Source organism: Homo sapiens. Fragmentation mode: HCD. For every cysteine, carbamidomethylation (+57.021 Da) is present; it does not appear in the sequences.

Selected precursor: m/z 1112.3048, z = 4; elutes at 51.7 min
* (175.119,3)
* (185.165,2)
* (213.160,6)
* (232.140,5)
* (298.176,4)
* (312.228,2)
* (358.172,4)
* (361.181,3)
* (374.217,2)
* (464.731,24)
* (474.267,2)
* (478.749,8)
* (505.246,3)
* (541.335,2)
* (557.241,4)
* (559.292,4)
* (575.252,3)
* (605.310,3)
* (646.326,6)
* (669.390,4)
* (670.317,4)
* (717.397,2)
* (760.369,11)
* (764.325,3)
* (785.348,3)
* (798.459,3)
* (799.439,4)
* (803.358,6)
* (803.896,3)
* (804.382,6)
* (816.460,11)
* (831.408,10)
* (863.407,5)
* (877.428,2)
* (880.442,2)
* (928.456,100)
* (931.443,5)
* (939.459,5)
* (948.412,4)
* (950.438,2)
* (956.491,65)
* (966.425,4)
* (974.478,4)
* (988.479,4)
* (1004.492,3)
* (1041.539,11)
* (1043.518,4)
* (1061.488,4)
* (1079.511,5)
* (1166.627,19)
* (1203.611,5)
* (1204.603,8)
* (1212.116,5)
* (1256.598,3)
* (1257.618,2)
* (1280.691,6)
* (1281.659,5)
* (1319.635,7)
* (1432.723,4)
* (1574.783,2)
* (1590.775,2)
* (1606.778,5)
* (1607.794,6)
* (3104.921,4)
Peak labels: 175.119 y1 +R | 232.140 y2 +G | 361.181 y3 +E | 474.267 y4 +I | 605.310 y5 +M | 831.408 y7 +PE | 928.456 y8 +P | 464.731 y8^2 | 1041.539 y9 +L | 1204.603 y10 +Y | 1319.635 y11 +D | 1432.723 y12 +L | 1590.775 y14 +GT | 1212.116 y20^2 | 1203.611 y20-NH3^2 | 1607.794 b14-H2O | 298.176 int(PSL)
Suggested sequence: [+43.0058]-RGEVKIADFGWSVHTPSLRRKTMCGTLDYLPPEMIEGR
Confidence: 90%
Formula: C194H309N57O57S3; Error: -6.6 ppm; Explained intensity: 43%; Backbone bonds with an ion: 13 of 37; From protein: Aurora kinase C (AURKC, Q9UQB9); Species: Homo sapiens; Neutral mass: 4445.190 Da